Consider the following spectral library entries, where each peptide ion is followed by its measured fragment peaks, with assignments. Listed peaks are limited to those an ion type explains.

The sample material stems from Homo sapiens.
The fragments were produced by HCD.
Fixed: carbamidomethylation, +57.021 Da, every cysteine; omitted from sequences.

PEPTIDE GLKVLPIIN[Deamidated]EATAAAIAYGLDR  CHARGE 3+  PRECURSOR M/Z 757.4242
(136.076,8) <imm(Y)>
(157.134,4) <internal AI-CO>
(171.113,5) <b(2)>
(175.119,21) <y(1)>
(185.129,3) <internal AI>
(214.119,4) <internal AAA>
(290.146,2) <y(2)>
(292.130,4) <internal AYG>
(403.230,4) <y(3)>
(460.253,36) <y(4)>
(623.316,68) <y(5)>
(652.876,19) <b(13)-NH3(2+)>
(661.386,11) <b(13)(2+)>
(661.881,13) <b(13)(2+) 13C>
(677.330,4) <y(6)-NH3>
(688.390,8) <b(14)-NH3(2+)>
(694.354,100) <y(6)>
(723.913,6) <b(15)-NH3(2+)>
(732.419,11) <b(15)(2+)>
(807.439,68) <y(7)>
(878.476,62) <y(8)>
(949.514,45) <y(9)>
(1020.547,19) <y(10)>
(1121.603,13) <y(11)>
Confidence: 90%

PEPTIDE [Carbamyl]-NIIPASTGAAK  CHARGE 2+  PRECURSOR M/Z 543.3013
(84.081,1) <imm(K-NH3)>
(86.097,34) <imm(L/I)>
(87.056,27) <imm(N)>
(129.102,4) <y(1)-H2O>
(141.103,1) <internal PA-CO>
(147.113,3) <y(1)>
(158.056,79) <b(1)>
(169.097,2) <internal PA>
(200.140,4) <y(2)-H2O>
(201.124,6) <y(2)-NH3>
(218.151,2) <y(2)>
(243.145,24) <a(2)>
(256.128,3) <internal PAS>
(271.140,74) <b(2)>
(289.187,3) <y(3)>
(346.208,6) <y(4)>
(351.692,11) <y(8)(2+)>
(356.232,1) <a(3)>
(384.225,5) <b(3)>
(447.258,4) <y(5)>
(485.233,6) <internal PASTGA>
(534.289,8) <y(6)>
(605.324,4) <y(7)>
(684.367,4) <y(8)-H2O>
(702.377,100) <y(8)>
(815.457,9) <y(9)>
(928.548,1) <y(10)>
Confidence: 99%